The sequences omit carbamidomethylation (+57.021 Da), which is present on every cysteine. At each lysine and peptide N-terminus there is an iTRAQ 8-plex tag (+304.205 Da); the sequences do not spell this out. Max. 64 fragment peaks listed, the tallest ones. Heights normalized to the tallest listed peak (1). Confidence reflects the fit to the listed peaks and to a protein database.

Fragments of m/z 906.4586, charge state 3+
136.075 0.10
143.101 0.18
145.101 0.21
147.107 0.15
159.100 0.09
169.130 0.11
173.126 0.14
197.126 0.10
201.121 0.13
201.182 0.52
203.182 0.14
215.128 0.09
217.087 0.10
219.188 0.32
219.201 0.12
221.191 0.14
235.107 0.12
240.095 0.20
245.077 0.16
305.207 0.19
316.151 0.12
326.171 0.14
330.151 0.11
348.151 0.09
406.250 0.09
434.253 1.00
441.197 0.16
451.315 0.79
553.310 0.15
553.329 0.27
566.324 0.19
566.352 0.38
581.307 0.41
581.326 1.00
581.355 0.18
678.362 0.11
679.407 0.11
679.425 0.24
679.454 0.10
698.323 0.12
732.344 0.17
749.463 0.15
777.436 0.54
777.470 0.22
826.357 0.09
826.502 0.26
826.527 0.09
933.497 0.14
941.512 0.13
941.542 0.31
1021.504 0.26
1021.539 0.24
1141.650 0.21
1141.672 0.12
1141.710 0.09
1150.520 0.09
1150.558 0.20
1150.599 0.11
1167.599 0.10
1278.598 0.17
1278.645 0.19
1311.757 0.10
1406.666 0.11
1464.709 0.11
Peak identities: 451.315 -> y1 +K, 566.352 -> y2 +D, 679.425 -> y3 +L, 826.502 -> y4 +F, 941.512 -> y5 +D, 1141.650 -> y7 +SL, 1311.757 -> y9 +GL, 434.253 -> b1 +E, 581.326 -> b2 +F, 678.362 -> b3 +P, 777.436 -> b4 +V, 1021.504 -> b6 +ED, 1150.558 -> b7 +E, 1278.598 -> b8 +Q, 1406.666 -> b9 +Q, 406.250 -> a1, 553.329 -> a2, 173.126 -> int. LS-CO, 197.126 -> int. PV, 201.121 -> int. LS, 245.077 -> int. ED, 316.151 -> int. SLD, 326.171 -> int. PVE, 441.197 -> int. PVED
Leading candidate: EFPVEDEQQGLSLDFLDK
Certainty: secure
Formula: C108[13C]14H189N27[15N]2O40; Precursor error: -19.0 ppm; Share of listed intensity explained: 51%; Cleavages seen: 14 of 17; Organism: Arachis hypogaea; Stretches of unproven order: E5-D6, G10-L11, S12-L13

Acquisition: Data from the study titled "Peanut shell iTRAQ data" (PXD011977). The sample comes from Arachis hypogaea. Sample conditions: run type: fraction series; material: shell; extract: high-pH reversed-phase peptide fraction; itraq channels: mixed treatment conditions. Protein cleavage by trypsin. MS used: TripleTOF 5600.